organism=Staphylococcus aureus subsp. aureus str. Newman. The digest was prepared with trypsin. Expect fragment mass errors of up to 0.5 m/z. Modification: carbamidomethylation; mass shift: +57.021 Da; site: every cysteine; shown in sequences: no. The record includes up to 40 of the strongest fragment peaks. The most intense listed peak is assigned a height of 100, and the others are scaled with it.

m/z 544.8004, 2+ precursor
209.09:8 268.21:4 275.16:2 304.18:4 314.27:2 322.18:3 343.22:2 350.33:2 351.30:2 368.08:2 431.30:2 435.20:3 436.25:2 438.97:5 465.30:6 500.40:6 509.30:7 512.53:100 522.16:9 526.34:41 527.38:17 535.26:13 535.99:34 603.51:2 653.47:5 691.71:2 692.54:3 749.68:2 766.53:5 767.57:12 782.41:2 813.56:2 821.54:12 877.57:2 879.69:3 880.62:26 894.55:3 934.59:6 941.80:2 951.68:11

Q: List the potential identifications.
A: HAINQQELK(+8.01)
Posterior probability: 0.99

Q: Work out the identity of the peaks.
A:
535.99	precursor-H2O++
880.62	y7+
821.54	b7+
767.57	y6+
951.68	y8+
209.09	b2+
653.47	y5+
268.21	y2+
322.18	b3+
692.54	b6+

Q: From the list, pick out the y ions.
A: y2, y5, y6, y7 and y8.

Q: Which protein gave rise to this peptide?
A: Dynamin N-terminal domain-containing protein (NWMN_1351, A0A0H3KGG7), residues 706 to 714.

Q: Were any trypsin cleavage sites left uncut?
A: None present.